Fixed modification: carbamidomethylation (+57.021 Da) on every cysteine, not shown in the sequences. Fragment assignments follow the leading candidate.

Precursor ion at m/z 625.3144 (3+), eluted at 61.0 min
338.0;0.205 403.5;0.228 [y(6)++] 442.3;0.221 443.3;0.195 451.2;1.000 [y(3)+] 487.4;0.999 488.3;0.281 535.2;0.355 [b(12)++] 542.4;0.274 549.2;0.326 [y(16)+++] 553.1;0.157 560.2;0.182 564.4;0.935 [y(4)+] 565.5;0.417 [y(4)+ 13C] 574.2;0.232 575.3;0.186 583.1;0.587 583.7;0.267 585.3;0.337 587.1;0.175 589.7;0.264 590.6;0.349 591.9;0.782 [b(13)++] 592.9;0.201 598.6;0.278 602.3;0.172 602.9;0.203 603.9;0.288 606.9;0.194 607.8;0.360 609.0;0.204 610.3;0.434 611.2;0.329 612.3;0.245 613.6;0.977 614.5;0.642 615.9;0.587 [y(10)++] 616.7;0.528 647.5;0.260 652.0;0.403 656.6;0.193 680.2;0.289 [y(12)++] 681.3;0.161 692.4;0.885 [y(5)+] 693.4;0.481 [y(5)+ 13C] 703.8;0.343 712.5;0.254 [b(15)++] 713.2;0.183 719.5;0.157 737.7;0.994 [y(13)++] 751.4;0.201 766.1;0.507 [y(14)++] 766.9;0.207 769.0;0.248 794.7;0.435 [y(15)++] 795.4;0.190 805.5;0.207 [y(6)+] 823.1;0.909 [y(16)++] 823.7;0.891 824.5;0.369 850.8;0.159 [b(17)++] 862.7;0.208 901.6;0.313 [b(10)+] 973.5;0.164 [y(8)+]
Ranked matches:
* DNGGGN(+0.98)GAKEPALQLFER - likely, 80%

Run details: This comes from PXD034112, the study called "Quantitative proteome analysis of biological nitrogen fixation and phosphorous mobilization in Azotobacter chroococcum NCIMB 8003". Conditions of this sample: organism: Azotobacter chroococcum; strain: NCIMB 8003; material: cells. enzyme=trypsin. Acquisition details: instrument Orbitrap Fusion, fragmentation CID. MS2 resolution: low (0.5 m/z tolerance).